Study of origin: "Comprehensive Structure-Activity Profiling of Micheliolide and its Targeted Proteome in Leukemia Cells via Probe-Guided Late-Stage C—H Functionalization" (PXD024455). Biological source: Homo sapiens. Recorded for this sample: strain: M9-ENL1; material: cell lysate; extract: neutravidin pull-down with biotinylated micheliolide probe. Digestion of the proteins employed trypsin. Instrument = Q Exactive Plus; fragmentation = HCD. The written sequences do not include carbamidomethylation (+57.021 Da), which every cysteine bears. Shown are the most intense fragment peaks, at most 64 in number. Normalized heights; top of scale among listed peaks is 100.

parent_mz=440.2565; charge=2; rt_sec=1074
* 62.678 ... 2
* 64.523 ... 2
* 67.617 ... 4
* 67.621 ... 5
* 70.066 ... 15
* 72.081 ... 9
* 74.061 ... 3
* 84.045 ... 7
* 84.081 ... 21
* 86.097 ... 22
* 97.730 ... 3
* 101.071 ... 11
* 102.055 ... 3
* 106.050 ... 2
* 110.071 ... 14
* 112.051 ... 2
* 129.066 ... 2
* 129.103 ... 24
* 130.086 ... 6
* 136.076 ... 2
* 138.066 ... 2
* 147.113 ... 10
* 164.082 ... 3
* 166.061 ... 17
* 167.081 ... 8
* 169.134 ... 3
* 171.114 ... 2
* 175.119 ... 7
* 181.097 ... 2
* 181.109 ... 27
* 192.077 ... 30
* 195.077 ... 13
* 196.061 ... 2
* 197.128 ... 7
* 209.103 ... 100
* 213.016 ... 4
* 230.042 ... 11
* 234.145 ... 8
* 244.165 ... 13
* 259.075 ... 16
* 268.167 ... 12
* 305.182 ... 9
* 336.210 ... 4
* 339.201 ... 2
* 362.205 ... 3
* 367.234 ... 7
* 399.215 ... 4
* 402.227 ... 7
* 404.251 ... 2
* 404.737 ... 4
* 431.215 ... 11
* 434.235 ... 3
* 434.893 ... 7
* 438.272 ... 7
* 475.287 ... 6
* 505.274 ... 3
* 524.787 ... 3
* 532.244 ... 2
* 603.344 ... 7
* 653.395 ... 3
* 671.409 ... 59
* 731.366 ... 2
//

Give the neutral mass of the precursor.
A neutral mass of 878.498 Da follows from (m/z − 1.00728) × 2.

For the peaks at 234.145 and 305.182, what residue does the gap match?
The spacing comes out at 71.037. That corresponds to alanine (A), residue mass 71.037.

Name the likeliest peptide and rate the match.
* AHPVAVASK - 99%

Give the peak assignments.
209.103 = b2 | 671.409 = y7 | 181.109 = a2 | 129.103 = y1-H2O | 84.081 = K-NH3 immonium | 70.066 = P immonium | 110.071 = H immonium | 268.167 = int PVA | 147.113 = y1 | 72.081 = V immonium | 305.182 = y3 | 234.145 = y2 | 197.128 = int PV | 367.234 = int PVAV | 438.272 = int PVAVA | 130.086 = y1-NH3 | 475.287 = y5 | 336.210 = y7^2+ | 404.737 = y8^2+ | 653.395 = y7-H2O | 169.134 = int PV-CO | 171.114 = int VA | 404.251 = y4

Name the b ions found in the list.
b2.

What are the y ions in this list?
y1, y2, y3, y4, y5, y7 and y8.